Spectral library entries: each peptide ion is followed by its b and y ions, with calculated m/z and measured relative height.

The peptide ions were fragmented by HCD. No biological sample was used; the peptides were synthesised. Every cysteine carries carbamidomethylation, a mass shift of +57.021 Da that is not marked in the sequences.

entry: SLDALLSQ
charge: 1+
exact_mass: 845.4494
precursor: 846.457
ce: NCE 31
mz	I(rel)	ion
147.08	15.00	y1
201.12	24.00	b2
234.11	31.01	y2
316.15	68.02	b3
347.19	9.00	y3
387.19	100.00	b4
500.27	54.98	b5
613.36	13.00	b6
END

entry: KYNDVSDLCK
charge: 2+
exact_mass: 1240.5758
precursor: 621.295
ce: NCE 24
mz	I(rel)	ion
420.23	66.65	y3
622.29	100.00	y5
721.35	33.33	y6
822.36	66.65	b7
950.42	66.65	y8
1113.49	100.00	y9
END

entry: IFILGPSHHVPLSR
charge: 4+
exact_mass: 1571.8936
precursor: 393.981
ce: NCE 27
mz	I(rel)	ion
175.12	5.00	y1
236.65	24.00	y4^2
261.16	39.99	b2
262.15	10.00	y2
343.86	3.00	y9^3
354.71	4.00	y6^2
362.86	2.00	y10^3
374.24	8.00	b3
375.24	12.00	y3
400.56	2.00	y11^3
423.24	16.00	y7^2
466.76	7.00	y8^2
472.29	66.02	y4
501.78	2.00	b9^2
515.28	24.00	y9^2
543.79	93.99	y10^2
571.36	17.00	y5
600.34	100.00	y11^2
656.88	5.00	y12^2
708.42	21.00	y6
845.47	3.00	y7
932.51	2.00	y8
END

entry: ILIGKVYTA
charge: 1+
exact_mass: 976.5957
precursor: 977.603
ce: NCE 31
mz	I(rel)	ion
227.18	54.98	b2
340.26	13.00	b3
397.28	11.00	b4
525.38	25.00	b5
581.33	11.00	y5
624.44	100.00	b6
638.35	22.00	y6
751.43	11.00	y7
787.51	35.01	b7
888.56	15.00	b8
END

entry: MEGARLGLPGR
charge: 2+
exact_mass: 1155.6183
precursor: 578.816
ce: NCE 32
mz	I(rel)	ion
175.12	28.00	y1
232.14	1.00	y2
261.09	12.00	b2
318.11	6.00	b3
329.19	20.00	y3
384.75	2.00	y7^2
389.15	2.00	b4
414.72	5.00	b8^2
420.26	1.00	y8^2
442.28	3.00	y4
448.77	100.00	y9^2
499.30	21.00	y5
545.25	9.00	b5
612.38	20.00	y6
658.33	2.00	b6
715.36	4.00	b7
828.44	34.01	b8
982.51	15.00	b10
END

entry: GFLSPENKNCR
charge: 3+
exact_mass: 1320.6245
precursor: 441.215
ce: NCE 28
mz	I(rel)	ion
175.12	1.00	y1
205.10	15.00	b2
318.18	3.00	b3
335.15	1.00	y2
346.17	4.00	y5^2
405.21	1.00	b4
410.69	4.00	y6^2
449.19	6.00	y3
459.22	100.00	y7^2
502.73	66.99	y8^2
559.27	42.99	y9^2
577.29	4.00	y4
691.33	12.00	y5
820.37	7.00	y6
917.43	11.00	y7
END

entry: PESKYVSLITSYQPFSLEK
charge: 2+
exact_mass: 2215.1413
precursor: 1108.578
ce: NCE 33
mz	I(rel)	ion
147.11	9.00	y1
227.10	23.00	b2
276.16	9.00	y2
314.13	23.00	b3
389.24	10.00	y3
442.23	33.01	b4
476.27	18.99	y4
605.29	38.99	b5
623.34	5.00	y5
704.36	41.99	b6
720.39	100.00	y6
791.39	13.00	b7
848.45	8.00	y7
904.48	23.00	b8
952.01	1.00	y16^2
995.53	5.00	y17^2
1011.51	10.00	y8
1017.56	16.00	b9
1098.55	18.99	y9
1118.61	4.00	b10
1199.59	41.99	y10
1205.64	4.00	b11
1312.68	25.00	y11
1368.70	4.00	b12
1425.76	11.00	y12
1496.76	7.00	b13
1512.79	29.00	y13
1611.86	8.00	y14
1774.93	2.00	y15
END

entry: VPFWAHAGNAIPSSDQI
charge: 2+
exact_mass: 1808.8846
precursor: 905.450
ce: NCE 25
mz	I(rel)	ion
197.13	2.00	b2
260.16	5.00	y2
344.20	1.00	b3
375.19	2.00	y3
462.22	2.00	y4
526.26	4.00	b10^2
549.25	1.00	y5
582.80	3.00	b11^2
601.31	1.00	b5
646.30	100.00	y6
738.37	4.00	b6
759.39	4.00	y7
775.87	3.00	b15^2
809.41	5.00	b7
839.90	6.00	b16^2
855.92	2.00	y16^2
866.43	2.00	b8
980.47	3.00	b9
1051.51	18.01	b10
1164.59	87.01	b11
1348.68	1.00	b13
1550.74	3.00	b15
END

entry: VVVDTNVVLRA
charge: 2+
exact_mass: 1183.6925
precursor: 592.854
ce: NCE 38
mz	I(rel)	ion
199.14	68.99	b2
246.16	8.00	y2
359.24	12.00	y3
458.31	22.00	y4
557.38	12.00	y5
671.42	18.01	y6
772.47	62.01	y7
887.49	68.99	y8
986.56	100.00	y9
1085.63	10.00	y10
END

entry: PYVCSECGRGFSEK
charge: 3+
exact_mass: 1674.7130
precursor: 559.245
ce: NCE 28
mz	I(rel)	ion
147.11	8.00	y1
261.12	30.00	b2
276.16	1.00	y2
360.19	8.00	b3
363.19	2.00	y3
470.72	3.00	y8^2
520.22	2.00	b4
535.24	2.00	y9^2
578.76	11.00	y10^2
657.27	1.00	b11^2
658.77	54.98	y11^2
700.79	3.00	b12^2
708.31	100.00	y12^2
765.31	5.00	b13^2
780.40	1.00	y7
789.84	52.00	y13^2
940.43	2.00	y8
1156.51	3.00	y10
1316.54	1.00	y11
END